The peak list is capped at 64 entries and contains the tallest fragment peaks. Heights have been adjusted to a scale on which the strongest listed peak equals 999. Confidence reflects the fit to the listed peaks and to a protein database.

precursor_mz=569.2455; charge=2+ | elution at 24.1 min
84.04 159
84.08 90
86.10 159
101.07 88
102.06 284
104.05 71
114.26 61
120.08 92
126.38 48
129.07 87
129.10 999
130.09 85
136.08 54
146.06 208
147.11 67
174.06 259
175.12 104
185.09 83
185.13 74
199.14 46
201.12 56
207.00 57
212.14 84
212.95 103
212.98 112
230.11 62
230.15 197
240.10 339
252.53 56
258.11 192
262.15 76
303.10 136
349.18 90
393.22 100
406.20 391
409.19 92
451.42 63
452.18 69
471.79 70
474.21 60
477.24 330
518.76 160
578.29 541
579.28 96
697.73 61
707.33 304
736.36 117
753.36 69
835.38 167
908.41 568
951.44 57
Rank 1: [Acetyl]-MEQETAGSSR
Conf.: confident, 99%
Modified residues: acetylation on the N-terminus
Calculated monoisotopic mass: 1136.4768 Da
Precursor mass error: -0.3 ppm
Explained intensity: 43%
Taxon: Bos taurus
Measured neutral mass: 1136.476 Da
Explained peaks:
84.04 → immonium E-H2O
101.07 → immonium Q
102.06 → immonium E
104.05 → immonium M
146.06 → a1
174.06 → b1
175.12 → y1
230.11 → internal TAG
262.15 → y2
303.10 → b2
349.18 → y3
406.20 → y4
409.19 → y8-H2O++
474.21 → y9-NH3++
477.24 → y5
578.29 → y6
707.33 → y7
835.38 → y8

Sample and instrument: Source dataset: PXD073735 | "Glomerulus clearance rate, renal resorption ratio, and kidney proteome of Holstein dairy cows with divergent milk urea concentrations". Organism of origin: Bos taurus. Sample details: strain: German Holstein; material: kidney cortex and medulla; medium: total mixed ration, 15% crude protein. The protease used was trypsin. Instrument = Q Exactive HF.